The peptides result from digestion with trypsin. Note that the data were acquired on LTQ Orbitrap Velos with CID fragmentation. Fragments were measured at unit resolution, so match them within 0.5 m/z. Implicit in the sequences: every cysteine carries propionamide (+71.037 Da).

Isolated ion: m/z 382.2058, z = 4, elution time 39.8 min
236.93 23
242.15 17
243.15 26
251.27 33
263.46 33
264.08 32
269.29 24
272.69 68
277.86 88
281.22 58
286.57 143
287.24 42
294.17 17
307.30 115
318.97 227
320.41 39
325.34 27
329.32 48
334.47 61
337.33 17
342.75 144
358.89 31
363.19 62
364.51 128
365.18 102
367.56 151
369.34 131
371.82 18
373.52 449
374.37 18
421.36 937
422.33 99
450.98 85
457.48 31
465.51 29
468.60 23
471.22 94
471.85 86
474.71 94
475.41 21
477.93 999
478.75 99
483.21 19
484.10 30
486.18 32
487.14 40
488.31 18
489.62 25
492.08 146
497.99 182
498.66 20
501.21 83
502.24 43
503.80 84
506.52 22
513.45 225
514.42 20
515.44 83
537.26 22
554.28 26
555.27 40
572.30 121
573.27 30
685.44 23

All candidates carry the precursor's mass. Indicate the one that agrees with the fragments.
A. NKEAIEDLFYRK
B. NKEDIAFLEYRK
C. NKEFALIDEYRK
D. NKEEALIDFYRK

Result: D, NKEEALIDFYRK. How many b and y ions match? 10 for A, 5 for B, 5 for C and 17 for D.

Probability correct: 0.99
Fragment ions: 243.15 (b2), 286.57 (b5^2+), 307.30 (y4^2+), 318.97 (y7^3+), 421.36 (y6^2+), 477.93 (y7^2+), 501.21 (b4), 513.45 (y8^2+), 554.28 (b5-H2O), 572.30 (b5), 573.27 (b5 iso1), 685.44 (b6)